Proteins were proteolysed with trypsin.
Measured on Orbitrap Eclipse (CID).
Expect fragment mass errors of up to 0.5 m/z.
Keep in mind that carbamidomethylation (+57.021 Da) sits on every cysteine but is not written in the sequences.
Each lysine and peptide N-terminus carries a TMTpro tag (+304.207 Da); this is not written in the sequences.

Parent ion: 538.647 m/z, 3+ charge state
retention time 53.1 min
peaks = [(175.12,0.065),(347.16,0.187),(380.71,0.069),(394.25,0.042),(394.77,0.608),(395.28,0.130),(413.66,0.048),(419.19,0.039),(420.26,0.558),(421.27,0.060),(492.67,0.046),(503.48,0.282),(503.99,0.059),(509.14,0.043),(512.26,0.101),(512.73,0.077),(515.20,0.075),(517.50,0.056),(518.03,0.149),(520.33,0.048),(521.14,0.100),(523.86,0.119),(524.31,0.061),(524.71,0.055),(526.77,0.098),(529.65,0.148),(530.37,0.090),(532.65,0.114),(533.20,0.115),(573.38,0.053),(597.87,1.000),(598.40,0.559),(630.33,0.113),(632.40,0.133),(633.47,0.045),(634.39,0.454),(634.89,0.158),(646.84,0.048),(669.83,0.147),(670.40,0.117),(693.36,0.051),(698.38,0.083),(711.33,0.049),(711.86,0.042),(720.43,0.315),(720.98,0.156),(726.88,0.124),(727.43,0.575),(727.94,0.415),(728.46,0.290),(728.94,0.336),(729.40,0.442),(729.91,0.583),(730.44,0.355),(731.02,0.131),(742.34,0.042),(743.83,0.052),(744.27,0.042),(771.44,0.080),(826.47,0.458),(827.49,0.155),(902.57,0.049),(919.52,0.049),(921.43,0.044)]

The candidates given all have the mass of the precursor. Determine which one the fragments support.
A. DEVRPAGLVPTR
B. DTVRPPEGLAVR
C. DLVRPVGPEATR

(C)
b and y ions matched: 7 for A, 8 for B and 17 for C.

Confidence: 0.99
Interpreted peaks: 175.12 y1 | 347.16 y3 | 394.77 b4²⁺ | 413.66 y8²⁺ | 420.26 b1 | 421.27 b1 isotope | 512.26 b7-H2O²⁺ | 521.14 b7²⁺ | 573.38 y5 | 597.87 y11²⁺ | 630.33 y6 | 632.40 b3 | 633.47 b3 isotope | 634.39 b9²⁺ | 669.83 b10²⁺ | 720.43 b11²⁺ | 729.40 y7 | 771.44 b4-NH3 | 826.47 y8 | 827.49 y8 isotope